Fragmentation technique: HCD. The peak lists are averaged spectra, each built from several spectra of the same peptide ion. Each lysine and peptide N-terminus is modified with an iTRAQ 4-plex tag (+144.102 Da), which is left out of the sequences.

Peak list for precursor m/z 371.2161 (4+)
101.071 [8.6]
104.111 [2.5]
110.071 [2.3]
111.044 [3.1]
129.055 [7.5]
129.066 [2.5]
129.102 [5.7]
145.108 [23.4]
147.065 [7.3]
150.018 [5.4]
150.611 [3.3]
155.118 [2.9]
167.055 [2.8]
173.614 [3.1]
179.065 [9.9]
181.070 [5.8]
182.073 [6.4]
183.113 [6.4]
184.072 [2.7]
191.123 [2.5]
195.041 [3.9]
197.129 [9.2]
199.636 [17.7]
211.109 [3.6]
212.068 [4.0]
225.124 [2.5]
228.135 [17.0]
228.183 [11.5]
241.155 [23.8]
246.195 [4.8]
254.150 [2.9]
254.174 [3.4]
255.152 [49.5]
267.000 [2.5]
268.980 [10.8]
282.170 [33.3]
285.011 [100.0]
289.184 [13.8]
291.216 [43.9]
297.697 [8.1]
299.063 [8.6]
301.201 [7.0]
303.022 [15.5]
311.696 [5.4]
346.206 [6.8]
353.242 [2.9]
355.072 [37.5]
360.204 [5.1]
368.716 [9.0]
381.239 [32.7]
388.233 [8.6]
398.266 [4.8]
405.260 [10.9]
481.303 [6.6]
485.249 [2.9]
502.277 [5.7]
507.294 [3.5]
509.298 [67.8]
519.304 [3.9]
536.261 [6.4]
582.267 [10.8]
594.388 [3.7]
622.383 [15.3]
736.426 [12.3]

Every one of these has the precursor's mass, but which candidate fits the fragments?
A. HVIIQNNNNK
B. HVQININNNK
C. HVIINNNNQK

B fits best. The number of matched b and y ions is 6 for A, 12 for B and 4 for C.

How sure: very strong
Ion assignments: 291.216 = y1 +K, 405.260 = y2 +N, 519.304 = y3 +N, 282.170 = b1 +H, 381.239 = b2 +V, 191.123 = b2^2, 509.298 = b3 +Q, 255.152 = b3^2, 622.383 = b4 +I, 311.696 = b4^2, 736.426 = b5 +N, 368.716 = b5^2, 388.233 = y2-NH3, 502.277 = y3-NH3, 360.204 = b5-NH3^2, 254.174 = a1, 353.242 = a2, 481.303 = a3, 594.388 = a4, 228.135 = internal-VQ, 101.071 = Q immonium, 110.071 = H immonium, 145.108 = tag ion